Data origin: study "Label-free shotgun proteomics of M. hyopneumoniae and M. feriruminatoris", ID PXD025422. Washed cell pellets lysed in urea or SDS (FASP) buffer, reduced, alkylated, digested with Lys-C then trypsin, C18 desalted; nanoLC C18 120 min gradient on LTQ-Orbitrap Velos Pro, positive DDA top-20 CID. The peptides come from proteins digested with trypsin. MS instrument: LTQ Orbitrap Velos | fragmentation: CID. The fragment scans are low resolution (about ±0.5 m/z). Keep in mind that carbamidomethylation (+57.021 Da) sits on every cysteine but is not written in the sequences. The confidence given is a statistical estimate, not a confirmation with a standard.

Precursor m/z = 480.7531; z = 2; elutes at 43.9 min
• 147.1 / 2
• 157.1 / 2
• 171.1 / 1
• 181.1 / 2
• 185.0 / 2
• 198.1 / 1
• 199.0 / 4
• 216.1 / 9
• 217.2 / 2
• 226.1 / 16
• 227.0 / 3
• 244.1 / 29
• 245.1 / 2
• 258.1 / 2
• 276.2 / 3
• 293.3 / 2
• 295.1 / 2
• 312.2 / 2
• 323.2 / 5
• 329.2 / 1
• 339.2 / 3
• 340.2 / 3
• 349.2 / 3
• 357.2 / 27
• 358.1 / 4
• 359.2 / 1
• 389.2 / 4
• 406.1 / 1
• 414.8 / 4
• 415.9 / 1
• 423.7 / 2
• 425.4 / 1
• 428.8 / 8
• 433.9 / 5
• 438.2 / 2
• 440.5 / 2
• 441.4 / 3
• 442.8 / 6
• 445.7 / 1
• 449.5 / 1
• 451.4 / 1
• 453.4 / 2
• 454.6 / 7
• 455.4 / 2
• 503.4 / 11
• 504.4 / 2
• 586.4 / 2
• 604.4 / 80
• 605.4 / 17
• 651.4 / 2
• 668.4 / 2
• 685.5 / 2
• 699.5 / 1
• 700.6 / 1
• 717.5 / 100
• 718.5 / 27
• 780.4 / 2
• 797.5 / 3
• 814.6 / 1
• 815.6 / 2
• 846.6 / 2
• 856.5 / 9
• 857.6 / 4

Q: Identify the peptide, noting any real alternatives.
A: NEITNLEK
Reliability: 0.99

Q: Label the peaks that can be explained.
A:
m/z 276.2: y2 +EK
m/z 389.2: y3 +L
m/z 503.4: y4 +N
m/z 604.4: y5 +T
m/z 717.5: y6 +I
m/z 244.1: b2 +NE
m/z 357.2: b3 +I
m/z 258.1: y2-H2O
m/z 586.4: y5-H2O
m/z 226.1: b2-H2O
m/z 339.2: b3-H2O
m/z 340.2: b3-NH3
m/z 797.5: b7-NH3
m/z 216.1: a2
m/z 358.1: b3 M+1
m/z 504.4: y4 M+1
m/z 605.4: y5 M+1
m/z 718.5: y6 M+1

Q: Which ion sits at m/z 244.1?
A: It is b2 at m/z 244.1: the first 2 residues (NE), charge 1+.

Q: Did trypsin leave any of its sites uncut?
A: There are none.

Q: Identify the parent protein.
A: Large ribosomal subunit protein uL4 (rplD, Q601L4, Mesomycoplasma hyopneumoniae), residues 205 to 212.

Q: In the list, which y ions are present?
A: y2, y3, y4, y5 and y6.